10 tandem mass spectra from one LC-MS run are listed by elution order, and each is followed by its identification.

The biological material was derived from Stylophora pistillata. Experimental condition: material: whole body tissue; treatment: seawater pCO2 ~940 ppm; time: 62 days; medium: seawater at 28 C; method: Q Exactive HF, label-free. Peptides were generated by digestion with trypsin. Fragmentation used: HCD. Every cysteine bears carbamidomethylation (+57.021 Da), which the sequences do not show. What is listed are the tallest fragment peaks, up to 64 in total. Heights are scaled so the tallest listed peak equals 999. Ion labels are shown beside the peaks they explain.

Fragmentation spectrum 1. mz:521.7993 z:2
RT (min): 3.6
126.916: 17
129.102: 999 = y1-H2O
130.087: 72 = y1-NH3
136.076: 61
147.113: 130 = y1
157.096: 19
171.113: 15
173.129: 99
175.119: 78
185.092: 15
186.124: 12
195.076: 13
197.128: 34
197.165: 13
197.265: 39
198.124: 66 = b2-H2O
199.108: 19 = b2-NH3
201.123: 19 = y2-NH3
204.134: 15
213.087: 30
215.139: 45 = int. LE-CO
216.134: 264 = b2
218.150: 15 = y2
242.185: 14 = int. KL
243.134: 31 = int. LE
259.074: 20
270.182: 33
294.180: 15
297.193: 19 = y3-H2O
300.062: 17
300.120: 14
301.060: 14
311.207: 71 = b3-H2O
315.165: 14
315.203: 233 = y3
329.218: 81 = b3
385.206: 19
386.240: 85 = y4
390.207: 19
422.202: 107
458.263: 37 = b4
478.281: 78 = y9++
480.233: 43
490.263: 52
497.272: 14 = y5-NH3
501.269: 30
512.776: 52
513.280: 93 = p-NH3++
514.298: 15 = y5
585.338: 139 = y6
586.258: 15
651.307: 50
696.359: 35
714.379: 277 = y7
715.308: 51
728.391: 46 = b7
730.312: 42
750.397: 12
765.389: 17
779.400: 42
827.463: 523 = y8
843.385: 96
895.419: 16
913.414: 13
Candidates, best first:
1) SKLEAQAPAK (0.99)
Modifications: none
Stretches of unproven order: none

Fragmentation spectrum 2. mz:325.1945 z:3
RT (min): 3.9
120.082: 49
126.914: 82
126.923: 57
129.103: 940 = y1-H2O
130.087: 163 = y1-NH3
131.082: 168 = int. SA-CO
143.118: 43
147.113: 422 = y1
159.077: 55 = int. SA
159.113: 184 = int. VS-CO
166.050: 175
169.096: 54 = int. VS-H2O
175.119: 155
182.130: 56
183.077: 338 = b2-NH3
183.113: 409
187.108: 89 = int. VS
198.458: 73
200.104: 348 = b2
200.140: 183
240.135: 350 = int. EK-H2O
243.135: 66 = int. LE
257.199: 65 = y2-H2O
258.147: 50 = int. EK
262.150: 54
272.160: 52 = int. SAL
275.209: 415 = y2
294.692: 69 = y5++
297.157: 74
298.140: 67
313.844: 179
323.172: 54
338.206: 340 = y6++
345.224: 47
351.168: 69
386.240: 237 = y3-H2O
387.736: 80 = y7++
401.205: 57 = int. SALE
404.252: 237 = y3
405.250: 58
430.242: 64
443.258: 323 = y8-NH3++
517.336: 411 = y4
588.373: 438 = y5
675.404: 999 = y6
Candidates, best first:
1) AQVSALEKK (0.99)
Modifications: none
Stretches of unproven order: A1-Q2

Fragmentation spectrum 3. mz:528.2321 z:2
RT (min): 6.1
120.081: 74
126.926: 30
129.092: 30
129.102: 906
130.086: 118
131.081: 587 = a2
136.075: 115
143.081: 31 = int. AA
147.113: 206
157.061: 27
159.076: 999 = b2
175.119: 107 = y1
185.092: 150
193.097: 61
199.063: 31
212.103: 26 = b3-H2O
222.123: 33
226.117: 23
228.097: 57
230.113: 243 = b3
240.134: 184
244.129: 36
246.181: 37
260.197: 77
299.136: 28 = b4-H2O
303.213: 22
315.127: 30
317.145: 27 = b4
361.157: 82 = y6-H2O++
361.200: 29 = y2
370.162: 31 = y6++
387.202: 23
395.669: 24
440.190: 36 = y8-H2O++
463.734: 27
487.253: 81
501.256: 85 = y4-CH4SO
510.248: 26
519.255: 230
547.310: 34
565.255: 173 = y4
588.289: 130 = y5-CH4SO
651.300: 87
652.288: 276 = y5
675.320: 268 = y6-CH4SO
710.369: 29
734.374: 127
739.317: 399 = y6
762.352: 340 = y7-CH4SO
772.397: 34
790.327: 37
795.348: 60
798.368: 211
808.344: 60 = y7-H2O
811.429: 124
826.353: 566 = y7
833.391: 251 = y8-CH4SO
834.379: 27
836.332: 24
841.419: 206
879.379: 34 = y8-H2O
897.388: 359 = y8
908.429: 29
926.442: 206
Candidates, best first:
1) SAASSSGM[+15.9949]WR (0.99)
Modifications: oxidation on M8
Stretches of unproven order: S1-A2, G7-M8

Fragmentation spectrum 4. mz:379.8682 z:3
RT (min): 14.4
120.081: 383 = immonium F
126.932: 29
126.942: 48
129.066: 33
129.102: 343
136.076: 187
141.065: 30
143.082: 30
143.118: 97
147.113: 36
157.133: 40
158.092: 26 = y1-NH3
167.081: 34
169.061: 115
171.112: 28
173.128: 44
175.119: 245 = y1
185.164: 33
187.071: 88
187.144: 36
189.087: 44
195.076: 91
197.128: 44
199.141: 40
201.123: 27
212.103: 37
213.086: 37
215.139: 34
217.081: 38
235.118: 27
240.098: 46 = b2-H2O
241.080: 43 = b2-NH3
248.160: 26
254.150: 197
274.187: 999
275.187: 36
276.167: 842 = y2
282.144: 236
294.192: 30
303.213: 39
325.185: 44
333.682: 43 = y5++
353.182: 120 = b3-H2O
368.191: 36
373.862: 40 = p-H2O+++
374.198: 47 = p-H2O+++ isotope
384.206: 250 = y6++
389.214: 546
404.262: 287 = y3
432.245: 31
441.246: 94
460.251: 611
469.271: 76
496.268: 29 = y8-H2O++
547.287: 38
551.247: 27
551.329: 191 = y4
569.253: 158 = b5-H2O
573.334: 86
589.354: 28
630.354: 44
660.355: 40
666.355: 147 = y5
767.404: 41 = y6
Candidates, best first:
1) QELTDFKTR (0.99)
Modifications: none
Stretches of unproven order: Q1-L3

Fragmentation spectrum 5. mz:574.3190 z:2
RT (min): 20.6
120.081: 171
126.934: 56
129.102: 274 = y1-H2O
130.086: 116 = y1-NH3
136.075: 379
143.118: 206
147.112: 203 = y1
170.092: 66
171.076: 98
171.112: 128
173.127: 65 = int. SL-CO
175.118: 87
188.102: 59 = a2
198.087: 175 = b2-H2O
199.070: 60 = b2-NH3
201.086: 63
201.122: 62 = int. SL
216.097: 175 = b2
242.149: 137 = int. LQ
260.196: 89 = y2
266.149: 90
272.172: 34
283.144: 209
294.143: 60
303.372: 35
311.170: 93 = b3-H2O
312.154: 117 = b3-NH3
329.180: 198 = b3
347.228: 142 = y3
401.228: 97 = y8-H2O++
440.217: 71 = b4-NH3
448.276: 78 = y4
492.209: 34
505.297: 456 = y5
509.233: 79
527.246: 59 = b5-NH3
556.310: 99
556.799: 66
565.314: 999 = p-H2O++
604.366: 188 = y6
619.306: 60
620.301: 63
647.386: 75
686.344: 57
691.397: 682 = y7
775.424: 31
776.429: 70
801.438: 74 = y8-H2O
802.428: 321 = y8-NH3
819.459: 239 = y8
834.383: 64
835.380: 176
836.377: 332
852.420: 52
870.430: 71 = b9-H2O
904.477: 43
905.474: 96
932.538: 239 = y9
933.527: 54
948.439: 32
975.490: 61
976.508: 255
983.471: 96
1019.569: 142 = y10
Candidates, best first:
1) QSLQSVGTSLK (0.99)
Modifications: none
Stretches of unproven order: none

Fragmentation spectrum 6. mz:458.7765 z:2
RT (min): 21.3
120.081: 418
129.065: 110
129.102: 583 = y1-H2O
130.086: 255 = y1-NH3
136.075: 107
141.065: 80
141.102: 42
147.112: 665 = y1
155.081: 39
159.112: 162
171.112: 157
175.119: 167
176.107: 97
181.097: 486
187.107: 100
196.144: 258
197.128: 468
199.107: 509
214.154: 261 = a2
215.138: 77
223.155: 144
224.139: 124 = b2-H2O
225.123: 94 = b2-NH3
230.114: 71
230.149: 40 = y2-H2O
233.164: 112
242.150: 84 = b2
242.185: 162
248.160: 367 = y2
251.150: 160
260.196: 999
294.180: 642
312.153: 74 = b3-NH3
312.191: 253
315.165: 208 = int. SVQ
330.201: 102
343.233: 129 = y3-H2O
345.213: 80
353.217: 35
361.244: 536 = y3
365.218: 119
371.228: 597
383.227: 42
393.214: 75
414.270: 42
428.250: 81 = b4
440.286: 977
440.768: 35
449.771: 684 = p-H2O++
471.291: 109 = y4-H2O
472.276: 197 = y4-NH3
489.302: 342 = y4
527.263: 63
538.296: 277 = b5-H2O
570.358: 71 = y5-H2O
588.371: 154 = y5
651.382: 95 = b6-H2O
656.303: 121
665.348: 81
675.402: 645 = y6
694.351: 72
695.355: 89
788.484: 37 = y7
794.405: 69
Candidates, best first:
1) QLSVQITK (0.99)
Modifications: none
Stretches of unproven order: none

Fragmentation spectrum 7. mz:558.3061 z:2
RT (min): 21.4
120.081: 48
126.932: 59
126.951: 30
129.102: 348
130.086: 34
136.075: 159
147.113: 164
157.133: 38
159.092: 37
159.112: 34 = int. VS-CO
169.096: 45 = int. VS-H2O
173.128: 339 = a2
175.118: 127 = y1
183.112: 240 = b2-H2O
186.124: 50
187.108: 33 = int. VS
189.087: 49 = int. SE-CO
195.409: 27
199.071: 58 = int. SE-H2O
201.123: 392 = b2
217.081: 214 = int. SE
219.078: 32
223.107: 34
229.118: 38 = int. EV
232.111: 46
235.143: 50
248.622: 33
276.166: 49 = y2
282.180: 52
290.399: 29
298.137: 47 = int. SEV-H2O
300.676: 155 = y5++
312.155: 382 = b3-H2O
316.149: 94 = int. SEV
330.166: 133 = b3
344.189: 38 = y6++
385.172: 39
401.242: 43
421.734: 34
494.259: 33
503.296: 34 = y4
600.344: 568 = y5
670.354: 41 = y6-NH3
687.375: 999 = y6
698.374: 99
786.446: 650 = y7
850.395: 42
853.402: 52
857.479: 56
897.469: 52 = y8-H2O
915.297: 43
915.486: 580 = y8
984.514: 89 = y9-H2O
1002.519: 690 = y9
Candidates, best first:
1) LSEVSPNLTR (0.99)
Modifications: none
Stretches of unproven order: N7-L8

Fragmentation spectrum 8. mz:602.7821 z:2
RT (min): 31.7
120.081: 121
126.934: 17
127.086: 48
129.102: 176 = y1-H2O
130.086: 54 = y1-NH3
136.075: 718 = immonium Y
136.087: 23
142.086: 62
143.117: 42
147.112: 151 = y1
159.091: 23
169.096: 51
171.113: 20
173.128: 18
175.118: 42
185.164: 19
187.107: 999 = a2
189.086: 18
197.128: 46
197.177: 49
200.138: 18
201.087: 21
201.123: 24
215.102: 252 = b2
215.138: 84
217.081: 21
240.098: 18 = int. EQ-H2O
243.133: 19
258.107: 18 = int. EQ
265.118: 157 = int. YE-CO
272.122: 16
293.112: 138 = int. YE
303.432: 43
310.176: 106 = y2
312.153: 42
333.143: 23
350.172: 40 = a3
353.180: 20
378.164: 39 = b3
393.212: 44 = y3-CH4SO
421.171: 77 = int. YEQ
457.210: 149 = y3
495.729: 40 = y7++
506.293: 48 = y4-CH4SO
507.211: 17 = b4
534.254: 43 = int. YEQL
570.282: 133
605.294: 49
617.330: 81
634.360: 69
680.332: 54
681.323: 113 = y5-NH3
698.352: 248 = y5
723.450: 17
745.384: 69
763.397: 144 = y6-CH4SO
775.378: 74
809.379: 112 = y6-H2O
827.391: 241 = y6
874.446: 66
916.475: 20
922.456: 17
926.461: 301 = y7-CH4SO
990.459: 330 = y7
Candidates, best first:
1) DVYEQLM[+15.9949]YK (0.99)
Modifications: oxidation on M7
Stretches of unproven order: D1-V2, Q5-L6

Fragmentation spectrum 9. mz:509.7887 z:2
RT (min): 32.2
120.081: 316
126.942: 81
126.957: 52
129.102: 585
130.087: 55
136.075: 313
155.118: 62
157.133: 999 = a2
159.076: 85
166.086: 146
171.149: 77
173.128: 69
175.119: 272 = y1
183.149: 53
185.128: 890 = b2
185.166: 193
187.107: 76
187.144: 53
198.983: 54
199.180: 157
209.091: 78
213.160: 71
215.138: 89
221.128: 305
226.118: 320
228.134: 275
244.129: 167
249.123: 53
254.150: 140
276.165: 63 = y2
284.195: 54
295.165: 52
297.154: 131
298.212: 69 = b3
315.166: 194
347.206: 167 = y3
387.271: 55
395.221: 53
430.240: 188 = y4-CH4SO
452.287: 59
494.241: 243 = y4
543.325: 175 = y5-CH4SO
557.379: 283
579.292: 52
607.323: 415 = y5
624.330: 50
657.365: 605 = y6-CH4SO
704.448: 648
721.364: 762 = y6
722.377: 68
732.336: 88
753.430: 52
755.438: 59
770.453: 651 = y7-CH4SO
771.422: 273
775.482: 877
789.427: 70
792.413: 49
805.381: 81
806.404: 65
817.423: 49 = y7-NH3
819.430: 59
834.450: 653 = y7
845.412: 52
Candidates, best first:
1) ALLNLM[+15.9949]ATR (0.99)
Modifications: oxidation on M6
Stretches of unproven order: A1-L2

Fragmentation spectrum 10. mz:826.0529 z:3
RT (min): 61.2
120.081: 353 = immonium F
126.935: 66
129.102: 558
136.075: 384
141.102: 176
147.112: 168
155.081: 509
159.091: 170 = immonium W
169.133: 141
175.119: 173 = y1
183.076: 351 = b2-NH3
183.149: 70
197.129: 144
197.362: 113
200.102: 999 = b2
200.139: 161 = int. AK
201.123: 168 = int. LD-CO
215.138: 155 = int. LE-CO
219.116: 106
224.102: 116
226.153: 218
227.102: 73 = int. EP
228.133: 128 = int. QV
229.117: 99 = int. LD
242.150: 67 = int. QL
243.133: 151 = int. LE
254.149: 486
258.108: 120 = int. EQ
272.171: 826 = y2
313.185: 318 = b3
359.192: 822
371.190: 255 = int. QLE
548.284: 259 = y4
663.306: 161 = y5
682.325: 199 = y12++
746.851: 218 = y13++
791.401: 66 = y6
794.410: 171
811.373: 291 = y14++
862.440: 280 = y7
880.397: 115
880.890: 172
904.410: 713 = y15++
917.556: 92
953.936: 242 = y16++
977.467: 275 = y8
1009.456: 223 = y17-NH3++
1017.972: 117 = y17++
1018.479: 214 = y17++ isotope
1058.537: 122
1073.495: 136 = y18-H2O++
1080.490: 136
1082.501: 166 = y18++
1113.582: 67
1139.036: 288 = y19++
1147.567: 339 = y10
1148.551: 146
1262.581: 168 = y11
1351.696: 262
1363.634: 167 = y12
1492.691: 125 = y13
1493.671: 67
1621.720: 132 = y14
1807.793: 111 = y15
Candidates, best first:
1) AQLEQVWEETDGLDAKDFEPR (0.90)
Modifications: none
Stretches of unproven order: A1-Q2, G12-L13, F18-E19